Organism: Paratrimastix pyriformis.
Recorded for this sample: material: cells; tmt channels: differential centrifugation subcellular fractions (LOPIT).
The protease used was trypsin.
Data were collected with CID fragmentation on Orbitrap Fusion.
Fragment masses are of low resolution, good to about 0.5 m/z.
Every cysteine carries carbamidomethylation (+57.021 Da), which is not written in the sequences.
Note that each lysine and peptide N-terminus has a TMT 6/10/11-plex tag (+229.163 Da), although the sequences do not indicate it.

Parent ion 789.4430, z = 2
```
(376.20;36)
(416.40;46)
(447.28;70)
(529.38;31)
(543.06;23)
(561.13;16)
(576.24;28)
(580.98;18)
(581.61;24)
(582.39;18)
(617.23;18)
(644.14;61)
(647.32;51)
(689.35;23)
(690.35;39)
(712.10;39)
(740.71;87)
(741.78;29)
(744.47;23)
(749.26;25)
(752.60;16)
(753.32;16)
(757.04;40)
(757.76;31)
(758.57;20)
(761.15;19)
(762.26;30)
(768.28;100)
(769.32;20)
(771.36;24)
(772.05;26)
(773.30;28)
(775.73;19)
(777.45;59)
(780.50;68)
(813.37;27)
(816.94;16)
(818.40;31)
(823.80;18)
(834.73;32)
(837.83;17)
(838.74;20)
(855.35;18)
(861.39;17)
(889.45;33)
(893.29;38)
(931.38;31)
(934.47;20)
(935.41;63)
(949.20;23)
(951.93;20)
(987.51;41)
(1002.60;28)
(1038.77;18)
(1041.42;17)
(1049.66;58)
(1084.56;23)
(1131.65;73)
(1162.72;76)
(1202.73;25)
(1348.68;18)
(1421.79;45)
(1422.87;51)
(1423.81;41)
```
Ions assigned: 376.20 y1 | 447.28 y2 | 576.24 y3 | 647.32 y4 | 889.45 y6 | 1049.66 y7 | 1162.72 y8 | 416.40 b1 | 529.38 b2 | 689.35 b3 | 818.40 b4 | 931.38 b5 | 1002.60 b6 | 1131.65 b7 | 1202.73 b8 | 780.50 parent-H2O 2+
Leading candidate: WICELAQ[Deamidated]AK
Confidence: 99%
Mods: deamidation on Q7
Formula: C66[13C]8H118N14[15N]2O19S
Precursor error: +1.6 ppm
Explained intensity: 33%
Cleavages seen: 8 of 8
From protein: phosphoenolpyruvate carboxykinase (GTP) (PAPYR_1883, A0ABQ8UUK3)
Residues: 609-617
Taxon: Paratrimastix pyriformis
Neutral mass: 1576.871 Da